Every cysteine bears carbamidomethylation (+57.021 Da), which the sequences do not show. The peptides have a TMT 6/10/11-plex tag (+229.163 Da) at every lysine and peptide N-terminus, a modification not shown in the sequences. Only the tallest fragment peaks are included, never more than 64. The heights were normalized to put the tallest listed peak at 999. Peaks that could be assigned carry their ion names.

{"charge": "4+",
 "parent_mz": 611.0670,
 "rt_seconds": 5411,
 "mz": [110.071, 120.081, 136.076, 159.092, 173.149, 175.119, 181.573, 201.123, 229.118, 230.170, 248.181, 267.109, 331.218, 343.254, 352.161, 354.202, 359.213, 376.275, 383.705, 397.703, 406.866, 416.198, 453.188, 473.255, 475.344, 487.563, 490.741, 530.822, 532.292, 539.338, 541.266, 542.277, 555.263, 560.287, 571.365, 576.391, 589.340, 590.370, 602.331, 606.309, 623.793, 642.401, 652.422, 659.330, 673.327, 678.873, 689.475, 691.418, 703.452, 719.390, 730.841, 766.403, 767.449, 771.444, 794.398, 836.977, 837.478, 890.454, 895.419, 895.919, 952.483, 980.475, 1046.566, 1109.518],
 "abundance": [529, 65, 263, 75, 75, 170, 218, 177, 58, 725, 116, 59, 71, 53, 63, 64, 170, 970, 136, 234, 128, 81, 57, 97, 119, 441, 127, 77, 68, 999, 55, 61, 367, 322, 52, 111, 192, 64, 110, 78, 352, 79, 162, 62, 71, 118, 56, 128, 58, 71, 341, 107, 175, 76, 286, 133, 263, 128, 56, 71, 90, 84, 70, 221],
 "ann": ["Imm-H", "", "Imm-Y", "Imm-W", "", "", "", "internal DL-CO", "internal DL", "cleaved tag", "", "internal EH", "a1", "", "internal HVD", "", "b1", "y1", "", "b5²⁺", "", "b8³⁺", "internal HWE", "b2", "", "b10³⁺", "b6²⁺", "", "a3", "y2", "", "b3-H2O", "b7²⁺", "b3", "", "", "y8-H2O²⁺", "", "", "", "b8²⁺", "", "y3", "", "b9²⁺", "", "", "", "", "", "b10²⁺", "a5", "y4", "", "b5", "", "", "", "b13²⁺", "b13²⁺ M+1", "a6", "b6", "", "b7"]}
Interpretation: ENSPHWEHVDLTDIYK
Match confidence: high, 99%
Close rivals: none found
Modified residues: only the fixed ones; Chemical formula: C105[13C]8H167N25[15N]2O33; Calculated mass: 2440.2429 Da; Precursor error: -1.6 ppm; Bond coverage: 13 of 15; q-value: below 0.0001; Organism: Mus musculus; Observed mass: 2440.239 Da; Stretches of unproven order: P4-H5, L11-T12

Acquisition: Sample organism: Mus musculus. The sample: strain: C57BL/6J background; material: hippocampus; time: postnatal day 20; extract: total proteome (phospho-enrichment flow-through), high-pH reversed-phase fraction; tmt mix: 5 control and 5 Ndr1/2 double knockout hippocampi; fraction: high-pH fraction 4. The protease used was trypsin. The instrument in this experiment was Orbitrap Eclipse; ions were fragmented by HCD.